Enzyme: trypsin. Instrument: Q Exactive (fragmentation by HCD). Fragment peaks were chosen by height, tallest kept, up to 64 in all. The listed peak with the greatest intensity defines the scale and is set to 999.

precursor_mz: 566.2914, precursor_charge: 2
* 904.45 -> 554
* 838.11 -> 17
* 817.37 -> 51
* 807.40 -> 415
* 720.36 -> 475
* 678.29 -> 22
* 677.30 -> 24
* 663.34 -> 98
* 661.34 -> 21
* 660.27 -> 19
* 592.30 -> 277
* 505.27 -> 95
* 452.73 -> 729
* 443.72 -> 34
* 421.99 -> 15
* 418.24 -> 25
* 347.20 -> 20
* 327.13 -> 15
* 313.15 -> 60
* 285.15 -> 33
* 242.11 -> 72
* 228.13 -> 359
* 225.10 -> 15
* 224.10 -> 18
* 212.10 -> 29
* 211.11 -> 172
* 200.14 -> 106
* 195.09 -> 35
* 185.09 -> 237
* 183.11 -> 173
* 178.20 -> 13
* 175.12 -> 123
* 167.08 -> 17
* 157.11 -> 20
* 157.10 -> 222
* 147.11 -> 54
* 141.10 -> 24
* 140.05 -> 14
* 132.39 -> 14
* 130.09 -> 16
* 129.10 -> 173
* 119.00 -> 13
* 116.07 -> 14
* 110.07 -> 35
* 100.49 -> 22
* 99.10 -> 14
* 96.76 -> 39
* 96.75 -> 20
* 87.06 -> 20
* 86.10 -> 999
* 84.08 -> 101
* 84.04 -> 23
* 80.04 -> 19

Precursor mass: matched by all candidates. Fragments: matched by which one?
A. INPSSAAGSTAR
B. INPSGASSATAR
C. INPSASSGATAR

Answer B: INPSGASSATAR.

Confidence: firm, 99%
Peak annotations:
175.12	y1
347.20	y3
418.24	y4
505.27	y5
592.30	y6
663.34	y7
720.36	y8
807.40	y9
904.45	y10
452.73	y10^2
228.13	b2
157.11	y1-H2O
443.72	y10-H2O^2
211.11	b2-NH3
200.14	a2
157.10	int. PS-CO
167.08	int. PS-H2O
185.09	int. PS
212.10	int. NP
224.10	int. PSG-H2O
242.11	int. PSG
313.15	int. PSGA
86.10	imm L/I
87.06	imm N